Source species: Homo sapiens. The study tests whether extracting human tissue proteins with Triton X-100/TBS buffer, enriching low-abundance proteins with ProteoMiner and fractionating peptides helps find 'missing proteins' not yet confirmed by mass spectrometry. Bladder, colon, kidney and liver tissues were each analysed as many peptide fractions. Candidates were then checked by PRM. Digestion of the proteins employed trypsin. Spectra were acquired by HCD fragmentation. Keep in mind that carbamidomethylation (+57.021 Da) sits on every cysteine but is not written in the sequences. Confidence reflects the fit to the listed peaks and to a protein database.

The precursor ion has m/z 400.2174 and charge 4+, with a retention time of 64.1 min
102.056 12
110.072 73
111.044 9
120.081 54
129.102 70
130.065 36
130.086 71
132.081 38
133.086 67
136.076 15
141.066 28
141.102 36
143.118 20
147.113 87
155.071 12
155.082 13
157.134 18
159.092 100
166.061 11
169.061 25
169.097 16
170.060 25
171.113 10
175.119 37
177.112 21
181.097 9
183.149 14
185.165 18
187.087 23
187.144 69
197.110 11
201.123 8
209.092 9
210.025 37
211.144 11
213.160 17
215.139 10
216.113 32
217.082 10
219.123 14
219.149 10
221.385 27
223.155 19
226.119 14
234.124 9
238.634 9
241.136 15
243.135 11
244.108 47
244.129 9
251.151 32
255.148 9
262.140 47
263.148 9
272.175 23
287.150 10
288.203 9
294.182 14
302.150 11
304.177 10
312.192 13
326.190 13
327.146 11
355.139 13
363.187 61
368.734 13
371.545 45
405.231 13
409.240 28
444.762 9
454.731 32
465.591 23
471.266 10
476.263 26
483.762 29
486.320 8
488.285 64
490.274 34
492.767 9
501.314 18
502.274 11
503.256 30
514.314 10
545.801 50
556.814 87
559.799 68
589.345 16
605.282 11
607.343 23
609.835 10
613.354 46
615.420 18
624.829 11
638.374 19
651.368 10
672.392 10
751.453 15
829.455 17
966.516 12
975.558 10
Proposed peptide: EGWLHFRPLVTDK (very high)
Elemental formula: C75H112N20O19 | Calculated monoisotopic mass: 1596.8413 Da | Matched intensity: 53% | Bond coverage: 9 of 12 | Source protein: Rho GTPase-activating protein 21 (ARHGAP21, Q5T5U3) | Species: Homo sapiens | Precursor neutral mass: 1596.840 Da
Assignments: 159.092: imm. W; 556.814: y9++; 147.113: y1+; 110.072: imm. H; 130.086: y1-NH3+; 129.102: y1-H2O+; 559.799: b9-H2O++; 488.285: y8++; 363.187: y3+; 120.081: imm. F; 244.108: int. GW; 262.140: y2+; 613.354: y10++; 371.545: y9+++; 490.274: y12+++; 251.151: int. LH; 454.731: b7-H2O++; 216.113: int. GW-CO; 503.256: b8-H2O++; 409.240: y10+++; 169.061: b2-H2O+; 223.155: int. LH-CO; 185.165: int. LV-CO; 213.160: int. LV; 183.149: int. PL-CO; 355.139: b3-H2O+; 102.056: a1+; 605.282: b5-H2O+; 211.144: int. PL; 471.266: y11+++; 672.392: y6+; 217.082: int. TD; 514.314: int. FRPL; 975.558: y8+; 304.177: int. FR; 244.129: y2-H2O+; 201.123: int. VT